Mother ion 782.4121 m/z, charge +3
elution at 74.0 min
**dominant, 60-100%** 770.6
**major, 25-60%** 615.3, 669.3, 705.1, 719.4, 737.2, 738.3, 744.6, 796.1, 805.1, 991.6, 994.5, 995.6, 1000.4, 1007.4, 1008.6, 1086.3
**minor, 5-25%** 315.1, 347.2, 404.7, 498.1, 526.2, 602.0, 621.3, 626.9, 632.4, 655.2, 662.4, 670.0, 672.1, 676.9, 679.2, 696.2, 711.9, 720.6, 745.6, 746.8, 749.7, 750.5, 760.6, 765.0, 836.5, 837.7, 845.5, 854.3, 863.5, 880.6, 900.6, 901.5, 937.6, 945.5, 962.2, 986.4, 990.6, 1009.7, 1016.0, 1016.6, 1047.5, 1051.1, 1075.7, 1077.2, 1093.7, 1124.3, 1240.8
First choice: QSVPLLVAEAPFVGTGM[Oxidation]EGVTAR
Assignment confidence: 0.99
Mods: oxidation on M17
Formula: C103H169N27O33S
Neutral mass: 2344.214 Da
Residues the ladder does not order: Q1-V3, P4-V7, A8-E9, G14-T15, G16-M17, E18-V20, T21-A22
Interpreted peaks: 994.5 [y10+]; 1000.4 [b20++]; 669.3 [y13++]; 796.1 [y16-H2O++]; 705.1 [y14++ or b14++]; 1086.3 [b22++]; 995.6 [y10+ iso1]; 805.1 [y16++]; 719.4 [b7-H2O+]; 937.6 [b9+]; 676.9 [b13++]; 1077.2 [b22-H2O++]; 626.9 [b12++]; 836.5 [y8+]; 1016.0 [y20++]; 990.6 [b10-H2O+]; 1093.7 [y11+]; 632.4 [y6+]; 347.2 [y3+]; 315.1 [b3+]; 1240.8 [y12+]

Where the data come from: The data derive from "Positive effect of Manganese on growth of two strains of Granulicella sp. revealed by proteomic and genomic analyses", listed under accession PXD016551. The sample was prepared from Granulicella sp. The peptides come from proteins digested with trypsin. Which instrument and fragmentation? LTQ Orbitrap Velos and CID. Fragments were measured at unit resolution, so match them within 0.5 m/z.